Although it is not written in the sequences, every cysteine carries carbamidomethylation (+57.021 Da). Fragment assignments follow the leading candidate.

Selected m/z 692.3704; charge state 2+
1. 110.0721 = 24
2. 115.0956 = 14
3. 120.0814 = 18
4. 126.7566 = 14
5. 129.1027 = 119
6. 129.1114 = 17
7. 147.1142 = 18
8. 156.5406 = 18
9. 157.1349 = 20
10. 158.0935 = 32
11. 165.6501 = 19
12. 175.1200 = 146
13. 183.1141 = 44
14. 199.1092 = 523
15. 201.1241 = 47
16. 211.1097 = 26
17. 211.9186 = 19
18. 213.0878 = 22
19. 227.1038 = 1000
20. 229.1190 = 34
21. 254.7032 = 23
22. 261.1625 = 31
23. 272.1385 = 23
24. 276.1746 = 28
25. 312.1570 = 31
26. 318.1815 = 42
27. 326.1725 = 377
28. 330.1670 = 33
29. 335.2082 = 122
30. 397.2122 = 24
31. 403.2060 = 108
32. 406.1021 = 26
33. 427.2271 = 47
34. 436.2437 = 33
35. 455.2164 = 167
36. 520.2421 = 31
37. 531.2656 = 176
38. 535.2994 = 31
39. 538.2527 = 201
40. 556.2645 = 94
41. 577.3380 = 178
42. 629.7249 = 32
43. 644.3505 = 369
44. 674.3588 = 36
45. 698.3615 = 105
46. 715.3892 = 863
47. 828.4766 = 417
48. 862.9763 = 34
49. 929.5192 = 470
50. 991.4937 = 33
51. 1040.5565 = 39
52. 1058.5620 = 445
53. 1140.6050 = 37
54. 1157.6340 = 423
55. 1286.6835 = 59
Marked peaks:
| m/z | ion |
|---|---|
| 175.1200 | y1 |
| 403.2060 | y3 |
| 531.2656 | y4 |
| 644.3505 | y5 |
| 715.3892 | y6 |
| 828.4766 | y7 |
| 929.5192 | y8 |
| 1058.5620 | y9 |
| 1157.6340 | y10 |
| 1286.6835 | y11 |
| 227.1038 | b2 |
| 326.1725 | b3 |
| 455.2164 | b4 |
| 556.2645 | b5 |
| 158.0935 | y1-NH3 |
| 272.1385 | y2-NH3 |
| 698.3615 | y6-NH3 |
| 1040.5565 | y9-H2O |
| 1140.6050 | y10-NH3 |
| 538.2527 | b5-H2O |
| 199.1092 | a2 |
| 201.1241 | int. EV-CO |
| 211.1097 | int. EV-H2O |
| 229.1190 | int. EV |
| 312.1570 | int. VET-H2O |
| 330.1670 | int. VET |
Peptide: PEVETIALQNNR, 99%
PTMs: none | Elemental formula: C58H98N18O21 | Share of listed intensity explained: 85% | Bonds covered: 10 of 11 | From protein: SURP and G-patch domain-containing protein 1 (SUGP1, Q8IWZ8) | Residues: 279-290 | Species: Homo sapiens | Order not fixed by the main ion series: none

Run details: Sample: Homo sapiens. For these spectra the fragmentation method was HCD.